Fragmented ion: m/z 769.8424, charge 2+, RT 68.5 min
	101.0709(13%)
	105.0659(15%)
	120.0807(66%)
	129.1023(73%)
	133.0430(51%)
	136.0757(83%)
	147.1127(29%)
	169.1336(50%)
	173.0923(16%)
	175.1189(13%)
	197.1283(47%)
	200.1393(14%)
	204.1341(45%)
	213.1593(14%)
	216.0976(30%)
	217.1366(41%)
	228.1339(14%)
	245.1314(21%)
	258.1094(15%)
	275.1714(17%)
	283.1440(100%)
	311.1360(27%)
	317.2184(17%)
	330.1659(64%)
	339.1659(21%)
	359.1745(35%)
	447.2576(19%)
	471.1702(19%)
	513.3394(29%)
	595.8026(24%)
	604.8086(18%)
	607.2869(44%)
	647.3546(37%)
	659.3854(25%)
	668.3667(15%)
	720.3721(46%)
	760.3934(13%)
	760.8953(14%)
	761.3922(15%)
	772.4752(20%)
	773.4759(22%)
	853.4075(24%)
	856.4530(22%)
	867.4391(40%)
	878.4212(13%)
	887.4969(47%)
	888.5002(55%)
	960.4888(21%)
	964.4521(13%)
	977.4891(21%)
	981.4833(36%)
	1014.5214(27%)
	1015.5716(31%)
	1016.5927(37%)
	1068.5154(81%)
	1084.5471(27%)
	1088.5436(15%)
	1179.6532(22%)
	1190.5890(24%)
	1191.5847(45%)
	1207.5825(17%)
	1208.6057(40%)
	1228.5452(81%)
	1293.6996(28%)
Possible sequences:
1. FYC[Carbamidomethyl]SNFLC[Carbamidomethyl]TAGAK | very high, 99%
Modifications: carbamidomethylation on C3 and carbamidomethylation on C8
Mass error: +0.6 ppm
Matched intensity: 41%
Bonds covered: 9 of 12
Fragment annotation: 283.1440 = a2, 136.0757 = immonium Y, 1068.5154 = y10, 1228.5452 = y11, 129.1023 = y1-H2O, 120.0807 = immonium F, 133.0430 = immonium C(cam), 720.3721 = y7, 607.2869 = y6, 867.4391 = y8, 981.4833 = y9, 147.1127 = y1, 311.1360 = b2, 471.1702 = b3, 447.2576 = y5, 275.1714 = y3, 200.1393 = y2-H2O, 964.4521 = y9-NH3
Looks chimeric with: SQAEKVGDNYDKIEQVASVSANNDPVIGK/4 at m/z 769.64, with 204.1341 = y2, 216.0976 = b2, 317.2184 = y3, 513.3394 = y5, 856.4530 = y8, 1014.5214 = y10

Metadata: Cleaved with trypsin. MS instrument: Orbitrap Exploris 480 | fragmentation: HCD.